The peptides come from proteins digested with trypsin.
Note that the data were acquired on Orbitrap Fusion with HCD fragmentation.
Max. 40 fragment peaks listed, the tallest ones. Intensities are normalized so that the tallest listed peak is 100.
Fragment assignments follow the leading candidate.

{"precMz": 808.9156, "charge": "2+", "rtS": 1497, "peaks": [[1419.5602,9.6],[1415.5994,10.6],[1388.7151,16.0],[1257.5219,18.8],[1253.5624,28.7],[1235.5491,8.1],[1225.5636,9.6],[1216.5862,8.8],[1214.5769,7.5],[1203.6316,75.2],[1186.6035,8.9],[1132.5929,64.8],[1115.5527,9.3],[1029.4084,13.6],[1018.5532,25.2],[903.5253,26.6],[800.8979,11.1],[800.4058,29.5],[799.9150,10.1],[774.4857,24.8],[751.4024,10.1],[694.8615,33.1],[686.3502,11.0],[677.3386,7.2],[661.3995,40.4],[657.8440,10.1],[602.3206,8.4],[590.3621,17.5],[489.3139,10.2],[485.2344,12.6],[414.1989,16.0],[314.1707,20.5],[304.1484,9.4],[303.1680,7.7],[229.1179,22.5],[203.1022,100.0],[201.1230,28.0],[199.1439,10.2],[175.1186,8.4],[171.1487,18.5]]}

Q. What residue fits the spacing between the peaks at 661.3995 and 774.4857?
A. Difference 113.0862, in line with leucine or isoleucine (L/I) (residue mass 113.0841).

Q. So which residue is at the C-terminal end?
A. It is arginine (R).

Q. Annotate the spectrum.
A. 175.12 -> y_1 +R, 489.31 -> y_4 +SVK, 590.36 -> y_5 +T, 661.40 -> y_6 +A, 774.49 -> y_7 +I, 903.53 -> y_8 +E, 1018.55 -> y_9 +D, 1132.59 -> y_10 +N, 1203.63 -> y_11 +A, 602.32 -> y_11++, 1388.72 -> y_13 +GQ, 694.86 -> y_13++, 751.40 -> y_14++ +L, 229.12 -> b_2 +DL, 414.20 -> b_4 +GQ, 485.23 -> b_5 +A, 1186.60 -> y_11-NH3, 686.35 -> y_13-NH3++, 201.12 -> a_2, 799.92 -> p-H2O++, 800.41 -> p-NH3++, 314.17 -> internal EIA

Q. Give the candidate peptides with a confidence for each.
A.
#1 DLGQANDEIATSVKR - confident, 99%

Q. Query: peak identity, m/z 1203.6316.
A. m/z 1203.6316 is due to y_11, that is, the last 11 residues (ANDEIATSVKR), charge 1+.